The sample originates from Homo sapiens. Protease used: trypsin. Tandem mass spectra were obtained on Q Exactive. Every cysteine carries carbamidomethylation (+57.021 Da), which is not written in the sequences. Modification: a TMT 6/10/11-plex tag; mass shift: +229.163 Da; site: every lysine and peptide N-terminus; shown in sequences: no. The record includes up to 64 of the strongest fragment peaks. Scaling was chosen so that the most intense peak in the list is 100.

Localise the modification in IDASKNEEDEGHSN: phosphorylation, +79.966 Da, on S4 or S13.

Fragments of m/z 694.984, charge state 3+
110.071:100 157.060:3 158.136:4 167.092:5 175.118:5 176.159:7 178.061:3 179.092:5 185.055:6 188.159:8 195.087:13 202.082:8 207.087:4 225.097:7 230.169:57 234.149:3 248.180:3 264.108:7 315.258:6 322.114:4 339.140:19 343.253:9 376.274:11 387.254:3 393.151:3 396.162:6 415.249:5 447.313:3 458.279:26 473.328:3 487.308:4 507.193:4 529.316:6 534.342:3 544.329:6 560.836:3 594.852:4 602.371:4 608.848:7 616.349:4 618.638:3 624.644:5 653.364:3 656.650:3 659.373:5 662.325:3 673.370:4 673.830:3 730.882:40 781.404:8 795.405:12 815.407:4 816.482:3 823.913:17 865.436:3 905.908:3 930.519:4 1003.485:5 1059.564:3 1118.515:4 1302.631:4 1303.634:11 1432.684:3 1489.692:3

The evidence from b9 2+ at 730.882, b10 2+ at 795.405 and b11 2+ at 823.913 fits S13 and not S4. site: S13 | peptide: IDASKNEEDEGHS[+79.9663]N.

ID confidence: confident
Assignments:
343.253 → b1
458.279 → b2
529.316 → b3
616.349 → b4
487.308 → b5 2+
544.329 → b6 2+
608.848 → b7 2+
673.370 → b8 2+
730.882 → b9 2+
795.405 → b10 2+
823.913 → b11 2+
202.082 → y2-H3PO4
339.140 → y3-H3PO4
396.162 → y4-H3PO4
815.407 → b11-NH3 2+
315.258 → a1
662.325 → parent-H3PO4 3+
167.092 → internal GH-CO
195.087 → internal GH
110.071 → Imm-H
230.169 → intact tag